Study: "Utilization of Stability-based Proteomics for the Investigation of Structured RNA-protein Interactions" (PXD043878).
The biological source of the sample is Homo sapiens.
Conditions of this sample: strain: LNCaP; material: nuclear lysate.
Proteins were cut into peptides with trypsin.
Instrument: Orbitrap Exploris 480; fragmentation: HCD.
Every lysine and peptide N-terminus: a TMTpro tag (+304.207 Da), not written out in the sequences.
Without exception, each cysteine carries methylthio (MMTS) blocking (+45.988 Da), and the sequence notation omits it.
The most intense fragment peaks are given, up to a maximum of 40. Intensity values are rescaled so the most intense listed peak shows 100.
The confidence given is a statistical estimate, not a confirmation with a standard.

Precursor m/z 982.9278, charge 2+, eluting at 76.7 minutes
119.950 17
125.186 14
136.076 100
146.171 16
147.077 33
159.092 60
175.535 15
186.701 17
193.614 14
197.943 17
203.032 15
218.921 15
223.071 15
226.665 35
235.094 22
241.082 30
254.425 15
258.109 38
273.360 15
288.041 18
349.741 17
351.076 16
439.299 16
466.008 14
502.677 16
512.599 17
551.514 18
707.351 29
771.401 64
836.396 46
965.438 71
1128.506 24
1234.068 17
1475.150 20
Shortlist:
- GETDEEYLWCIEQ (favoured)
Interpreted peaks:
immonium Y	136.076
y1	147.077
immonium W	159.092
y2-H2O	258.109
b4	707.351
b5	836.396
b6	965.438
b7	1128.506